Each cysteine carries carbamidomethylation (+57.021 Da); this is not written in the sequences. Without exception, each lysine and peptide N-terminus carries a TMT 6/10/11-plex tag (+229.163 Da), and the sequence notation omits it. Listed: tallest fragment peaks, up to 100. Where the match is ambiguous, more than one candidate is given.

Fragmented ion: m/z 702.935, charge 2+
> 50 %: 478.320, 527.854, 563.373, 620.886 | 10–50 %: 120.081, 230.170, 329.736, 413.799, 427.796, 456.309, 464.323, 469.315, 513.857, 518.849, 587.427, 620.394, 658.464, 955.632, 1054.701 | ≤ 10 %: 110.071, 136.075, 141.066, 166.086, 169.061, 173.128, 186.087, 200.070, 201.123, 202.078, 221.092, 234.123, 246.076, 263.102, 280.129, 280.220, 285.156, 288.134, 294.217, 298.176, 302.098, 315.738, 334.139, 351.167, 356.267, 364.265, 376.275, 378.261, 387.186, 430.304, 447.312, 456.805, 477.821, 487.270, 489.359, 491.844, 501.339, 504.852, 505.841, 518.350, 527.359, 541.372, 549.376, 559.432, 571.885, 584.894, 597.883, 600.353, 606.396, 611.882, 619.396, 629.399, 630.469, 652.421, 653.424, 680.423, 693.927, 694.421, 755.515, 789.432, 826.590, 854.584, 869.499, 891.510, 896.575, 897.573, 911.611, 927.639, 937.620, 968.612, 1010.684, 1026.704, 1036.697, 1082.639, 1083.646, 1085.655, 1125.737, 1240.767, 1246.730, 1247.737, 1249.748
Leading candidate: KAPVTVANF
How sure: 0.99
Matched intensity: 60%; Bond coverage: 8 of 8; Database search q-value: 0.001; Cleavage: one end was not made by the enzyme; Residues the ladder does not order: none
Fragment assignments:
imm. F 120.081
y1 166.086
internal VT-CO 173.128
internal AN 186.087
internal VT 201.123
tag ion 230.170
y2-NH3 263.102
y2 280.129
internal VAN 285.156
internal PVT 298.176
y3-NH3 334.139
y3 351.167
b4^2+ 427.796
b5-H2O^2+ 469.315
b5^2+ 478.320
b6-H2O^2+ 518.849
b6^2+ 527.854
a1 559.432
b7^2+ 563.373
b1 587.427
b8-NH3^2+ 611.882
b8^2+ 620.394
a2 630.469
b2 658.464
prec-H2O^2+ 693.927
prec-NH3^2+ 694.421
b3 755.515
a4 826.590
b4 854.584
a5 927.639
b5-H2O 937.620
b5 955.632
a6 1026.704
b6-H2O 1036.697
b6 1054.701
b7 1125.737

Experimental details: The origin of the sample is Chryseobacterium sp. P567. Peptides were produced with trypsin as the protease. Data were collected with HCD fragmentation on Orbitrap Exploris 480.